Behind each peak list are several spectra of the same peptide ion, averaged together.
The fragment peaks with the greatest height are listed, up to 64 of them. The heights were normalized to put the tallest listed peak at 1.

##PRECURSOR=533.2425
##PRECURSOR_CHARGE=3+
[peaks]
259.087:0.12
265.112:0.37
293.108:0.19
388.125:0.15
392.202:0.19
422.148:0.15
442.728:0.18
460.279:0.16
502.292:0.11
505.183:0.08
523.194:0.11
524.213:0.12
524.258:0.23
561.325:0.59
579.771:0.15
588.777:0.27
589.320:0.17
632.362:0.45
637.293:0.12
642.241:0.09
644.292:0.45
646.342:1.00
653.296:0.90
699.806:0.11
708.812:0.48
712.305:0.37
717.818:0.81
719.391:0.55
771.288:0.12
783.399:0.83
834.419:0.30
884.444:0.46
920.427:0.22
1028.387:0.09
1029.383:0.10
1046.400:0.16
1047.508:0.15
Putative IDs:
1) YEEEYTHGSNAGLK [0.99]
Elemental formula: C69H100N18O26
Theoretical neutral mass: 1596.7056 Da
Backbone bonds with an ion: 9 of 13
Order not shown by the fragments: N10-K14
Identified fragments: 259.087 int(EE); 265.112 a2; 293.108 b2; 388.125 int(EEE); 392.202 y8 2+; 422.148 b3; 442.728 y9 2+; 502.292 y5; 523.194 int(EEYT); 524.258 y10 2+; 579.771 y11-H2O 2+; 588.777 y11 2+; 589.320 y6; 644.292 y12-H2O 2+; 646.342 y7; 653.296 y12 2+; 708.812 y13-H2O 2+; 717.818 y13 2+; 783.399 y8; 884.444 y9; 1047.508 y10

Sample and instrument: The sample was taken from Zea mays. Fragmented using CID.